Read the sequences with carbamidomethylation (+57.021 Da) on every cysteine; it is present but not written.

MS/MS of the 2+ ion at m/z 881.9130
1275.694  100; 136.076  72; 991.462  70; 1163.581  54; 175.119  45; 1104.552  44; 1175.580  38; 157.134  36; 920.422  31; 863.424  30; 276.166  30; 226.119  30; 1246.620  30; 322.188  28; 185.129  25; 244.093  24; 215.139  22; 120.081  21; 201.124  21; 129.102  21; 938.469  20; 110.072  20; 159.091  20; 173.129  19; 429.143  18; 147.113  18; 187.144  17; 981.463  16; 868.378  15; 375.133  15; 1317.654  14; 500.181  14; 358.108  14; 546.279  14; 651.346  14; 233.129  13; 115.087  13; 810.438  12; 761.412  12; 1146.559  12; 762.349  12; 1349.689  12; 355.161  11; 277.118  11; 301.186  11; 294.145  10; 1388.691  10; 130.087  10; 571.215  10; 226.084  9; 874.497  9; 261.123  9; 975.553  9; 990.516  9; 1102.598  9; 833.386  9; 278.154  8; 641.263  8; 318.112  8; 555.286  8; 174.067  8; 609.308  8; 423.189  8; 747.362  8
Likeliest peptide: QDMAAAAIASASEWNAR (99%)
Modified residues: none | Formula: C73H115N23O26S | Precursor mass error: +0.6 ppm | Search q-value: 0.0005 | Precursor neutral mass: 1761.811 Da | Order not fixed by the main ion series: Q1-D2, S12-E13, W14-A16
Fragment matches:
175.12 y1 +R
546.28 y4 +WNA
762.35 y6 +SE
833.39 y7 +A
920.42 y8 +S
991.46 y9 +A
1104.55 y10 +I
1175.58 y11 +A
1246.62 y12 +A
1317.65 y13 +A
1388.69 y14 +A
244.09 b2 +QD
375.13 b3 +M
226.08 b2-H2O
358.11 b3-NH3
429.14 b4-NH3
500.18 b5-NH3
571.22 b6-NH3
318.11 internal DMA
159.09 Imm-W

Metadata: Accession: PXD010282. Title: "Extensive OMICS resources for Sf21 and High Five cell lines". Species in the dataset: Spodoptera frugiperda and Trichoplusia ni. Experimental condition: strain: Sf21; material: cells; extract: tryptic peptides, high pH reversed-phase prefractionated; method: MaxQuant Andromeda peak list, HCD FTMS. The sample was digested using trypsin. Charge deconvolution was applied to those fragments whose charge was readable.